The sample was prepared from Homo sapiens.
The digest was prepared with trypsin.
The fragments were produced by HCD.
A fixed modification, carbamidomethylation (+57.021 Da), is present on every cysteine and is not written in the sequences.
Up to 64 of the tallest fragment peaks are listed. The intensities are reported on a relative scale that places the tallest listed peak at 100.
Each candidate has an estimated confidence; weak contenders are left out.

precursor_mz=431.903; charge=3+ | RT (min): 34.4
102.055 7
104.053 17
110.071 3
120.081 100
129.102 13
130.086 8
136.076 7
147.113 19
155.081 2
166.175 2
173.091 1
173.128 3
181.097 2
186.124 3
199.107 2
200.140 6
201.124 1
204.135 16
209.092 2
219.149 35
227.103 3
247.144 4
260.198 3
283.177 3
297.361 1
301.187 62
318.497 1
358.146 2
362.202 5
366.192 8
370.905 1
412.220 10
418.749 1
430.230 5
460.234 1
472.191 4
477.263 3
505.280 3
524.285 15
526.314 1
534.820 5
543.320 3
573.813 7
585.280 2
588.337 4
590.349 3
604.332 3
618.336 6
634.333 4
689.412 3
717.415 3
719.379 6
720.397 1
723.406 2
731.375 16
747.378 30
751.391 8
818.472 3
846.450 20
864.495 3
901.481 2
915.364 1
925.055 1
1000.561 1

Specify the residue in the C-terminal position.
Lysine [K].

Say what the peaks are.
147.11: y1
204.14: y2
301.19: y3
430.23: y4
524.29: y9++
573.81: y10++
247.14: b2
751.39: b6
129.10: y1-H2O
130.09: y1-NH3
186.12: y2-H2O
283.18: y3-H2O
412.22: y4-H2O
219.15: a2
155.08: internal PG
199.11: internal EP-CO
209.09: internal EP-H2O
227.10: internal EP
102.06: imm. E
120.08: imm. F
136.08: imm. Y

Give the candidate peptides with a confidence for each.
1. FVARNYLEPGK, near certain